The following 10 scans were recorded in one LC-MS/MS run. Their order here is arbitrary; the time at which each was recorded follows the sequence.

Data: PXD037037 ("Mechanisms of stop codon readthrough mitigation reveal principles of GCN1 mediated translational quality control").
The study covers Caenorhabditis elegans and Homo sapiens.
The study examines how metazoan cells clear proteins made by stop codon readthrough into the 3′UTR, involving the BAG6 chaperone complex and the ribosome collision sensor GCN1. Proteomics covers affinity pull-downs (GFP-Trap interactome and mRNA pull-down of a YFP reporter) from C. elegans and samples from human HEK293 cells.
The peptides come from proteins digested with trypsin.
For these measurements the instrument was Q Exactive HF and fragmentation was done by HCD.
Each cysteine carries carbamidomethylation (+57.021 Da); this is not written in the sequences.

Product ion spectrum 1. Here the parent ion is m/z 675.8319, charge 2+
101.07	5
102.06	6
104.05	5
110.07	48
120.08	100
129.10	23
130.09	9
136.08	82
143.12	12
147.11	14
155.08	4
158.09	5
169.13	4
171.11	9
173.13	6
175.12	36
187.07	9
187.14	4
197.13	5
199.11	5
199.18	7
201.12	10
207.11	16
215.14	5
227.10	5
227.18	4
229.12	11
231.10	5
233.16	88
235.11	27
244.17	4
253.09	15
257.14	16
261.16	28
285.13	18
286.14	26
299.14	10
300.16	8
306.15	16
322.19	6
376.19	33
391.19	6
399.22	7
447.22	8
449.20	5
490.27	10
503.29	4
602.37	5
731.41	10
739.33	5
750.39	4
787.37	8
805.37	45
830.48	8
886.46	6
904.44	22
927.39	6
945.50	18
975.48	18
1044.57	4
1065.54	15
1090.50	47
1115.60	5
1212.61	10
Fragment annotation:
- 102.06: Imm-E
- 120.08: Imm-F
- 143.12: int(AV-CO)
- 158.09: y1-NH3+
- 171.11: int(AV)
- 175.12: y1+
- 187.07: int(DA)
- 201.12: int(LD-CO)
- 229.12: int(LD)
- 233.16: a2+
- 261.16: b2+
- 286.14: int(DAV)
- 300.16: int(LDA)
- 376.19: b3+
- 391.19: y3+
- 399.22: int(LDAV)
- 447.22: b4+
- 490.27: y4+
- 805.37: y7+
- 904.44: y8+
- 975.48: y9+
- 1090.50: y10+
Sequences that fit:
1. FLDAVEGEVSER (prob. 99%)
Looks chimeric with: YAAVDVEVTVQR, charge 2, m/z 675.36; its peaks: b2+ 235.11, b3+ 306.15, y4+ 503.29, y5+ 602.37, y6+ 731.41, y7+ 830.48, y8+ 945.50, y9+ 1044.57, y10+ 1115.60
RT: 93.1 min

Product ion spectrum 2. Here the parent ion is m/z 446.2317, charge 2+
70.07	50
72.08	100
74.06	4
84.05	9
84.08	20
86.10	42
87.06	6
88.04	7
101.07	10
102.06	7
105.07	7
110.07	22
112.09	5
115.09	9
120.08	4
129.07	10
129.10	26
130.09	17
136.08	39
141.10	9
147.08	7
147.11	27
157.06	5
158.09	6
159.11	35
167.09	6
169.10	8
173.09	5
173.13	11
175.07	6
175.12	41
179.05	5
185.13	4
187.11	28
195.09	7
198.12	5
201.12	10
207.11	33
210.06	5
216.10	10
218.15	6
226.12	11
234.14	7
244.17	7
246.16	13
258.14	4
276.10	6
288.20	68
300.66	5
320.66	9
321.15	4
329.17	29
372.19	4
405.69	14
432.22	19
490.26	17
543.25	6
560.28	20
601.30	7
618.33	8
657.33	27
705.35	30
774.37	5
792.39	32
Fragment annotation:
- 72.08: Imm-V
- 84.05: Imm-Q-NH3
- 86.10: Imm-L/I
- 88.04: Imm-D
- 101.07: Imm-Q
- 112.09: Imm-R-NH3
- 147.08: int(SS-CO)
- 157.06: int(SS-H2O)
- 158.09: y1-NH3+
- 159.11: a2+
- 169.10: b2-H2O+
- 175.07: int(SS)
- 175.12: y1+
- 187.11: b2+
- 216.10: int(SQ)
- 288.20: y2+
- 300.66: y5-H2O++
- 490.26: y4+
- 601.30: y5-NH3+
- 618.33: y5+
- 705.35: y6+
- 774.37: y7-H2O+
- 792.39: y7+
Sequences that fit:
1. VSSQSDLR (prob. 99%)
RT: 14.5 min

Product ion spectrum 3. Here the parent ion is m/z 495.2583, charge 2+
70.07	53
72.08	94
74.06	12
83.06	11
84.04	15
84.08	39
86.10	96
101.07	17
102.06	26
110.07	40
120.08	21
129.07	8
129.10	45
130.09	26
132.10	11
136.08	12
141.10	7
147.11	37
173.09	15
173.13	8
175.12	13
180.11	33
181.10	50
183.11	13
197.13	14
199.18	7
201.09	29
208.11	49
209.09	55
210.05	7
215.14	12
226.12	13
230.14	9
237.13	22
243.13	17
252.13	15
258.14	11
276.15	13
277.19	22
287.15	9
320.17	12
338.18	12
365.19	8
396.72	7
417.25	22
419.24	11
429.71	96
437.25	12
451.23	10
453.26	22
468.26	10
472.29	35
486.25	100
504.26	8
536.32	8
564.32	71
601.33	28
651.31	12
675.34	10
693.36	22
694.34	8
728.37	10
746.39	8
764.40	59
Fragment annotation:
- 70.07: Imm-P
- 84.04: Imm-E-H2O
- 86.10: Imm-L/I
- 101.07: a1+
- 102.06: Imm-E
- 120.08: Imm-F
- 132.10: y1+
- 173.09: int(AE-CO)
- 201.09: int(AE)
- 208.11: b2-H2O+
- 209.09: b2-NH3+
- 226.12: b2+
- 243.13: y2-H2O+
- 338.18: y5-H2O++
- 365.19: b6++
- 417.25: y3+
- 429.71: b7++
- 486.25: parent-H2O++
- 564.32: y4+
- 675.34: y5-H2O+
- 693.36: y5+
- 746.39: y6-H2O+
- 764.40: y6+
Sequences that fit:
1. QPAEFREI (prob. 99%)
RT: 65.4 min

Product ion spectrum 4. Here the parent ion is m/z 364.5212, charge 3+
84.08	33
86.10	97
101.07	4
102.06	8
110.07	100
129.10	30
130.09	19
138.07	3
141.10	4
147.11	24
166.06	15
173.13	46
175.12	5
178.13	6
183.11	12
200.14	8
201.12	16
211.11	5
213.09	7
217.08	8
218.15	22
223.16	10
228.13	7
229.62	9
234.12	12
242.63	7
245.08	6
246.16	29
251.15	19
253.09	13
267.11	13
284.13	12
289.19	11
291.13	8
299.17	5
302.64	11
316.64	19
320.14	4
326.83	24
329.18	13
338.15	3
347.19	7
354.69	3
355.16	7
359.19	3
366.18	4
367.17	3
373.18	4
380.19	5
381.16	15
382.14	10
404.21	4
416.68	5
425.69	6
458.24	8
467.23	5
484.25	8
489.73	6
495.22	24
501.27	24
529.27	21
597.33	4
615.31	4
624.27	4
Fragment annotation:
- 84.08: Imm-K-NH3
- 86.10: Imm-L/I
- 102.06: Imm-E
- 110.07: Imm-H
- 129.10: y1-H2O+
- 130.09: y1-NH3+
- 147.11: y1+
- 200.14: y2-H2O+
- 201.12: y2-NH3+
- 217.08: int(DE-CO)
- 218.15: y2+
- 223.16: a2+
- 242.63: y4++
- 245.08: int(DE)
- 251.15: b2+
- 253.09: int(HD)
- 267.11: int(HE)
- 299.17: y5++
- 320.14: int(HEA-H2O)
- 326.83: y8+++
- 329.18: y3-H2O+
- 338.15: int(HEA)
- 347.19: y3+
- 354.69: y6-H2O++
- 366.18: b3+
- 373.18: b6++
- 380.19: int(ELH)
- 382.14: int(HDE)
- 467.23: y4-NH3+
- 484.25: y4+
- 489.73: y8++
- 495.22: b4+
- 597.33: y5+
Sequences that fit:
1. LHDELHEAK (prob. 99%)
RT: 13.5 min

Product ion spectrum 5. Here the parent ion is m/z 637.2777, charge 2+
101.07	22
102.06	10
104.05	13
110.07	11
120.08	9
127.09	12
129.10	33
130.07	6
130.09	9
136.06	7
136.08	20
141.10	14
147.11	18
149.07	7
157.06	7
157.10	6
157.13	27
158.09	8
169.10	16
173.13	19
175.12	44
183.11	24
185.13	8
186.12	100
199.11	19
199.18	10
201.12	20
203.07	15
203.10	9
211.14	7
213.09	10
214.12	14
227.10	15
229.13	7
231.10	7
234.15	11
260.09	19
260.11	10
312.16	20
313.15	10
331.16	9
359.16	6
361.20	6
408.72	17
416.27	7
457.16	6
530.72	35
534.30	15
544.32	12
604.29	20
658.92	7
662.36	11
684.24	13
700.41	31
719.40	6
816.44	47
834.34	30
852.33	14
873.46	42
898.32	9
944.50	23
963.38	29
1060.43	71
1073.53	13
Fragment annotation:
- 102.06: Imm-E
- 158.09: y1-NH3+
- 175.12: y1+
- 186.12: a2+
- 214.12: b2+
- 457.16: int(PEDD)
- 530.72: y8++
- 604.29: y4+
- 834.34: y6+
- 963.38: y7+
- 1060.43: y8+
Sequences that fit:
1. NVPEDDNWER (prob. 99%)
Looks chimeric with: VTEAGPGGAPVYR, charge 2, m/z 637.33; its peaks: b2+ 201.12, y4+ 534.30, y6+ 662.36, y8+ 816.44, y9+ 873.46, y10+ 944.50, y11+ 1073.53
RT: 50.6 min

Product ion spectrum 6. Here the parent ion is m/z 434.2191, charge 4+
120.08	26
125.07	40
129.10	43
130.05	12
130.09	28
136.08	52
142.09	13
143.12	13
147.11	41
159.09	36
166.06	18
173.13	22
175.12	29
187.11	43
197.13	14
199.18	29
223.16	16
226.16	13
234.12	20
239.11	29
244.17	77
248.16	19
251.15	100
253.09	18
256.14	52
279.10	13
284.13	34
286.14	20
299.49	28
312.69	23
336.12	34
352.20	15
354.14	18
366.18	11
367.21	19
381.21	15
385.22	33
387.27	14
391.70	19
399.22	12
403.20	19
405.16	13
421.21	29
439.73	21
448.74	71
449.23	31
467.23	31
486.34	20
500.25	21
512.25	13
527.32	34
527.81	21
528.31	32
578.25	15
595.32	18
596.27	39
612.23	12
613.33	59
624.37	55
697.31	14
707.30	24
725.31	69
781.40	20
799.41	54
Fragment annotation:
- 129.10: y1-H2O+
- 130.09: y1-NH3+
- 147.11: y1+
- 159.09: Imm-W
- 223.16: a2+
- 239.11: int(HT)
- 248.16: y2+
- 251.15: b2+
- 253.09: int(DH)
- 299.49: y7+++
- 352.20: b3+
- 354.14: int(HTD)
- 366.18: int(LDH)
- 367.21: y3-H2O+
- 385.22: y3+
- 391.70: y6-NH3++
- 439.73: y7-H2O++
- 448.74: y7++
- 467.23: b4+
- 500.25: y4+
- 512.25: int(PWLD)
- 578.25: b5-H2O+
- 595.32: y5-H2O+
- 596.27: b5+
- 613.33: y5+
- 697.31: a6+
- 707.30: b6-H2O+
- 725.31: b6+
- 781.40: y6-H2O+
- 799.41: y6+
Sequences that fit:
1. LHTDEELPWLDHTK (prob. 99%)
RT: 94.4 min

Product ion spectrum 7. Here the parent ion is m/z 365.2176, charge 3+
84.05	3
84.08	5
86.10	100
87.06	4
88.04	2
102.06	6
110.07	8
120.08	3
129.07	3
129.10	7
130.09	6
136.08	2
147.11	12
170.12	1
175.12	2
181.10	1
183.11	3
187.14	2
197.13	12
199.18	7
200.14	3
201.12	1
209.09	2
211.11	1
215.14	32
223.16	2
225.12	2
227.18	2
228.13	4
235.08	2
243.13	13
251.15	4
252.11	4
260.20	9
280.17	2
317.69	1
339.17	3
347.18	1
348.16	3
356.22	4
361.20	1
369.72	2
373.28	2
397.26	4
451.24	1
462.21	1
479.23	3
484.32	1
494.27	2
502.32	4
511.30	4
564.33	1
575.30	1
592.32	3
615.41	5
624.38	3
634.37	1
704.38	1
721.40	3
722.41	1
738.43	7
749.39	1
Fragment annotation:
- 84.05: Imm-E-H2O
- 84.08: Imm-K-NH3
- 86.10: Imm-L/I
- 87.06: Imm-N
- 102.06: Imm-E
- 110.07: Imm-H
- 129.10: y1-H2O+
- 130.09: y1-NH3+
- 147.11: y1+
- 200.14: int(IN-CO)
- 215.14: a2+
- 223.16: int(HL-CO)
- 225.12: b2-H2O+
- 228.13: int(IN)
- 243.13: b2+
- 251.15: int(HL)
- 252.11: int(NH)
- 260.20: y2+
- 356.22: b3+
- 361.20: y6-NH3++
- 369.72: y6++
- 397.26: y3+
- 479.23: int(NLNH)
- 494.27: y4-NH3+
- 511.30: y4+
- 624.38: y5+
- 721.40: y6-NH3+
- 738.43: y6+
Sequences that fit:
1. LEINLNHLK (prob. 99%)
RT: 83.5 min

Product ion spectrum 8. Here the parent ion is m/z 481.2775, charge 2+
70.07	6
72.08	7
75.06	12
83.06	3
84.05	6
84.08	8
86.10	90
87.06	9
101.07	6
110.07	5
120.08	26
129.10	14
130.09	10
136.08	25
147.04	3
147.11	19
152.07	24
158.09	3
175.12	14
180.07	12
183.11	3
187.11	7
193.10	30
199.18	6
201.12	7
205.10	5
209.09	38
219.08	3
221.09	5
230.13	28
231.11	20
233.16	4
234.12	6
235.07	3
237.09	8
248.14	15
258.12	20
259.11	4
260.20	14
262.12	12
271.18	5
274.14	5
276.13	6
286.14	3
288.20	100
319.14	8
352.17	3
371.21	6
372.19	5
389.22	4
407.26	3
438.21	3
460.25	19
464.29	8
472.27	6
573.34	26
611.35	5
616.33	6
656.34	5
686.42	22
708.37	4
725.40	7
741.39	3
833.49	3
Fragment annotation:
- 84.05: Imm-Q-NH3
- 86.10: Imm-L/I
- 101.07: a1+
- 120.08: Imm-F
- 158.09: y1-NH3+
- 175.12: y1+
- 248.14: a2+
- 258.12: b2-H2O+
- 259.11: b2-NH3+
- 271.18: y2-NH3+
- 276.13: b2+
- 286.14: int(LGD)
- 288.20: y2+
- 371.21: b3-H2O+
- 372.19: b3-NH3+
- 389.22: b3+
- 460.25: y4+
- 472.27: parent-H2O++
- 573.34: y5+
- 656.34: b6-H2O+
- 686.42: y6+
- 833.49: y7+
Sequences that fit:
1. QFLLGDIR (prob. 99%)
RT: 112.5 min

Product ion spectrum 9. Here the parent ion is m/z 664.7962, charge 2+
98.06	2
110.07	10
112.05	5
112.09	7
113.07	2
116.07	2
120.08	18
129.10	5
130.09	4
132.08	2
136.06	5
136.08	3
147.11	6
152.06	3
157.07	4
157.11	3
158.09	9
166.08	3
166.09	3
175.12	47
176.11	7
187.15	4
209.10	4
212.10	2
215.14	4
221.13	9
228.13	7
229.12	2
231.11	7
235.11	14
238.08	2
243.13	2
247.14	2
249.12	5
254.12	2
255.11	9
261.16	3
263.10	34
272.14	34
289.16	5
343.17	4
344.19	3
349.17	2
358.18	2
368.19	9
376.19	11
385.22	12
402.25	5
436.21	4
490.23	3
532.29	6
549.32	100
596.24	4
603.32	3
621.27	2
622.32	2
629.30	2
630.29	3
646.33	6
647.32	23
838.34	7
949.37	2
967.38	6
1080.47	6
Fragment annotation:
- 120.08: Imm-F
- 129.10: y1-H2O+
- 130.09: y1-NH3+
- 147.11: y1+
- 221.13: a2+
- 231.11: b2-H2O+
- 249.12: b2+
- 344.19: b3-H2O+
- 349.17: y3+
- 436.21: y4+
- 596.24: y5+
- 838.34: y7+
- 949.37: y8-H2O+
- 967.38: y8+
- 1080.47: y9+
Sequences that fit:
1. FTLENQCSSDK (prob. 99%)
RT: 45.2 min

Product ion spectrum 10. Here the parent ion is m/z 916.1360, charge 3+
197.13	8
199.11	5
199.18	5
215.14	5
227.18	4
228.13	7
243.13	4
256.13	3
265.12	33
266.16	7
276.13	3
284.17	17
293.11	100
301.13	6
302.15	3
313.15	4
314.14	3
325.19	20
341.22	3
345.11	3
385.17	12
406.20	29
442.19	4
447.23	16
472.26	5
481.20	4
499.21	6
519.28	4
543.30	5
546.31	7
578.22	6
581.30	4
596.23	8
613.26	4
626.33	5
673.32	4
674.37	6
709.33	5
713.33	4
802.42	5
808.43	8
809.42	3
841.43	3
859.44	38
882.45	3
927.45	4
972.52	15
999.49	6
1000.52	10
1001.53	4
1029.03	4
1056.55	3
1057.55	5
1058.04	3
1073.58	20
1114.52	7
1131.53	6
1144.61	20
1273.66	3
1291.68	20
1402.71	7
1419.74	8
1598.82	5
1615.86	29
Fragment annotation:
- 197.13: int(PV)
- 199.11: int(PT)
- 199.18: int(IL-CO)
- 215.14: int(TI)
- 227.18: int(IL)
- 228.13: int(LN)
- 243.13: int(EI)
- 256.13: int(GPT)
- 265.12: a2+
- 266.16: y2-H2O+
- 276.13: int(QF)
- 284.17: y2+
- 293.11: b2+
- 301.13: int(YH)
- 313.15: int(GGPT)
- 314.14: int(GQQ)
- 325.19: int(PVQ)
- 341.22: int(ILN)
- 385.17: int(PTGE)
- 406.20: b3+
- 447.23: y3+
- 472.26: int(PVQF)
- 519.28: b4+
- 543.30: int(PVQFA)
- 546.31: y4+
- 673.32: b6-NH3+
- 674.37: y5+
- 802.42: y6+
- 808.43: y14++
- 859.44: y7+
- 927.45: b9-H2O+
- 972.52: y8+
- 1000.52: y18++
- 1029.03: y19++
- 1056.55: y9-NH3+
- 1073.58: y9+
- 1131.53: b11+
- 1144.61: y10+
- 1291.68: y11+
- 1402.71: y12-NH3+
- 1419.74: y12+
- 1615.86: y14+
Sequences that fit:
1. YEILNGGPTGEPVQFATIGQQVYHK (prob. 99%)
RT: 140.0 min